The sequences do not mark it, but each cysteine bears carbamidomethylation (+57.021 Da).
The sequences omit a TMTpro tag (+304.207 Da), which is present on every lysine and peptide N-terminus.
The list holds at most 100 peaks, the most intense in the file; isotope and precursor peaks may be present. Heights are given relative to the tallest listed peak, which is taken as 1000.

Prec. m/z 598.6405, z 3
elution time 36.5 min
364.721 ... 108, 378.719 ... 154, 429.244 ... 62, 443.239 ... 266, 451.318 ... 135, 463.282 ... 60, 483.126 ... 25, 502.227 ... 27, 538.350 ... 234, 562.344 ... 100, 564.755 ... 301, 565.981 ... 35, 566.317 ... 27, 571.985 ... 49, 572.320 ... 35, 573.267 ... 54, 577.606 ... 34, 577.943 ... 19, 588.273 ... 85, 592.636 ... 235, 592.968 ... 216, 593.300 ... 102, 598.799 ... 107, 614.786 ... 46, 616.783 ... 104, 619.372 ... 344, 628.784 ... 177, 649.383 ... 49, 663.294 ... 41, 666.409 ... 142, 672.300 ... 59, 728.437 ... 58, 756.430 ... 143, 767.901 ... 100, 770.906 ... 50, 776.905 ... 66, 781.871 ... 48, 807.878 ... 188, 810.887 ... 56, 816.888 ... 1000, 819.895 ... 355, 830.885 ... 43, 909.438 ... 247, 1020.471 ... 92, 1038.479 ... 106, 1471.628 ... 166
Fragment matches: {"451.318": "y1", "538.350": "y2", "666.409": "y3", "909.438": "y4", "1038.479": "y5", "588.273": "y6(2+)", "616.783": "y7(2+)", "463.282": "b2", "619.372": "b4", "756.430": "b5", "378.719": "b5(2+)", "443.239": "b6(2+)", "564.755": "b7(2+)", "628.784": "b8(2+)", "672.300": "b9(2+)", "649.383": "y3-NH3", "1020.471": "y5-H2O", "663.294": "b9-H2O(2+)", "728.437": "a5", "565.981": "p-H3PO4(3+)", "592.636": "p-H2O(3+)", "566.317": "p-H3PO4(3+) isotope", "592.968": "p-H2O(3+) isotope", "593.300": "p-H2O(3+) 2nd isotope"}
Top candidate: SAVGHEY[+79.9663]QSK [99%]
Modifications: phosphorylation on Y7; Calculated monoisotopic mass: 1792.9006 Da; Share of listed intensity explained: 55%; Protein: Src substrate cortactin (CTTN, Q14247); Location: 98-107; Organism: Homo sapiens; Measured neutral mass: 1792.900 Da; Residues the ladder does not order: S1-A2

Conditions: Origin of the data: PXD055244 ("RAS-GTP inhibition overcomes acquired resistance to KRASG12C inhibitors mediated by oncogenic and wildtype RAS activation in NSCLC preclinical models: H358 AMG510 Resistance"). The sample was sourced from Homo sapiens. Recorded for this sample: strain: NCI-H358; material: cells; mixed: parental and AMG510-resistant cells, untreated or AMG510-treated, 3 replicates each. The enzyme used for digestion was trypsin. The experiment used Q Exactive as its mass spectrometer.